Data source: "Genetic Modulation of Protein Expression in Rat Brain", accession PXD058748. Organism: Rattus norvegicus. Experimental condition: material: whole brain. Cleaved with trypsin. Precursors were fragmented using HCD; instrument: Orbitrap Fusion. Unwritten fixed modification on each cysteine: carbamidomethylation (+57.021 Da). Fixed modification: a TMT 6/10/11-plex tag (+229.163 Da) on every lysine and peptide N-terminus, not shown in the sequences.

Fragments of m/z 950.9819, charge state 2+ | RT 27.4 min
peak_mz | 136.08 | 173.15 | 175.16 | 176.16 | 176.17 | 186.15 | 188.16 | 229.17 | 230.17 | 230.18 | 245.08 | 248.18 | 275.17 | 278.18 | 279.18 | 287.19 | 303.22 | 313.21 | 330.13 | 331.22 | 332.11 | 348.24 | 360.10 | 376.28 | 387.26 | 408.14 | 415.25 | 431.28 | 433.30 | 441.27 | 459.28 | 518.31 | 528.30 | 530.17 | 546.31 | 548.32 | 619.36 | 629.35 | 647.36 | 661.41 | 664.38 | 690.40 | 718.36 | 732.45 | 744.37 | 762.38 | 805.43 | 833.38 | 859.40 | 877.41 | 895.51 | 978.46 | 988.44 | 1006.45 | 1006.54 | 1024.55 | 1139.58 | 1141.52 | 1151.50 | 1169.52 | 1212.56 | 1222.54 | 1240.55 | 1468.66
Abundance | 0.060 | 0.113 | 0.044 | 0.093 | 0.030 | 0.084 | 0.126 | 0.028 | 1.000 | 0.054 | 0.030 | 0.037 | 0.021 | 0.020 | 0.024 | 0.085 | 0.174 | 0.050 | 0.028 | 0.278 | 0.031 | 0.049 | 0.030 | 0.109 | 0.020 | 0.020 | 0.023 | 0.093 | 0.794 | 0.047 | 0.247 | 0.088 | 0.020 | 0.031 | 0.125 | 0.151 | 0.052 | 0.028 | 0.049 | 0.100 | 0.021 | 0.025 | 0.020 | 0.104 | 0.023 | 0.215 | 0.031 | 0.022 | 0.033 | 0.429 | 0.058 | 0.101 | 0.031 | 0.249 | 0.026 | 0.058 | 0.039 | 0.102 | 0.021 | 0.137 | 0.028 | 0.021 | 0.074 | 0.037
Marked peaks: 376.28 y1 +K, 433.30 y2 +G, 548.32 y3 +D, 661.41 y4 +L, 732.45 y5 +A, 895.51 y6 +Y, 1024.55 y7 +E, 1139.58 y8 +D, 331.22 b1 +T, 459.28 b2 +Q, 546.31 b3 +S, 647.36 b4 +T, 762.38 b5 +D, 877.41 b6 +D, 1006.45 b7 +E, 1169.52 b8 +Y, 1240.55 b9 +A, 1468.66 b11 +LD, 1006.54 y7-18, 441.27 b2-18, 528.30 b3-18, 629.35 b4-18, 744.37 b5-18, 859.40 b6-18, 988.44 b7-18, 1151.50 b8-18, 1222.54 b9-18, 303.22 a1, 431.28 a2, 518.31 a3, 619.36 a4, 978.46 a7, 1141.52 a8, 1212.56 a9, 245.08 int DE, 332.11 int TDD, 360.10 int DDE, 408.14 int DEY, 136.08 imm. Y, 230.17 whole tag
Shortlist:
* TQSTDDEYALDGK, confident
Modified residues: only the fixed ones
Formula: C75[13C]8H131N17[15N]2O31
Precursor mass error: +1.3 ppm
Bonds covered: 12 of 12
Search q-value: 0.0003
Protein's organism: Rattus norvegicus
Residues whose order the peaks leave open: none